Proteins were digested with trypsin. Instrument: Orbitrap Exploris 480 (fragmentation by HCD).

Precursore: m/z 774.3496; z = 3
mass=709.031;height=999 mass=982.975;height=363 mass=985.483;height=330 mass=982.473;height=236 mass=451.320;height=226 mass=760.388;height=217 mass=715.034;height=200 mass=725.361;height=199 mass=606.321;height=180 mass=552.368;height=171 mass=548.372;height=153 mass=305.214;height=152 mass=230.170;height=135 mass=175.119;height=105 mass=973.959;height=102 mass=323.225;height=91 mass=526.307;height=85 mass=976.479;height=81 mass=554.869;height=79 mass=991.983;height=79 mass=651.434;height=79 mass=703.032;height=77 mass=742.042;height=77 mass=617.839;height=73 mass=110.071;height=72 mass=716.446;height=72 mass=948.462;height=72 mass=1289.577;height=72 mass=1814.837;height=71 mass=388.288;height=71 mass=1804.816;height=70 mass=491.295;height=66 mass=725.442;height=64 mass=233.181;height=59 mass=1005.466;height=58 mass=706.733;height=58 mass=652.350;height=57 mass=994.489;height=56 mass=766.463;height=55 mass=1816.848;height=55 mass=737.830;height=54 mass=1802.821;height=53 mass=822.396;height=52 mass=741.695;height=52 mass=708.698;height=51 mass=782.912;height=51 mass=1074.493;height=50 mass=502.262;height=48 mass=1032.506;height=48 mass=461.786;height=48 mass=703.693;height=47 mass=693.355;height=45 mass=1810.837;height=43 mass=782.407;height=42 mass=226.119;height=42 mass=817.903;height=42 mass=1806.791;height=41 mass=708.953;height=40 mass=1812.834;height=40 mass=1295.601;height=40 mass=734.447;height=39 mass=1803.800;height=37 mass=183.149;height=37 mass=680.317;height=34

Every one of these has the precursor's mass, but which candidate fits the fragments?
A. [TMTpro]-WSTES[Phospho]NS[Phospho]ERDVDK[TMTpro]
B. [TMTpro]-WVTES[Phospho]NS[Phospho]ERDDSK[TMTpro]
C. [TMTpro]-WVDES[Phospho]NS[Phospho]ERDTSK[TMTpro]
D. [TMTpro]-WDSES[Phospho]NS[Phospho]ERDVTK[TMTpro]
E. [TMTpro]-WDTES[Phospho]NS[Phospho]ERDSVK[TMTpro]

[TMTpro]-WDSES[Phospho]NS[Phospho]ERDVTK[TMTpro] (D). How many b and y ions match? 2 for A, 2 for B, 2 for C, 10 for D and 3 for E.

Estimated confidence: 99%
Identified fragments:
* 305.214 = tag ion
* 451.320 = y1+
* 461.786 = y5++
* 491.295 = b1+
* 526.307 = y6++
* 552.368 = y2+
* 606.321 = b2+
* 617.839 = y8-H3PO4++
* 651.434 = y3+
* 693.355 = b3+
* 741.695 = p-H3PO4+++
* 766.463 = y4+
* 822.396 = b4+
* 1005.466 = b6-H3PO4+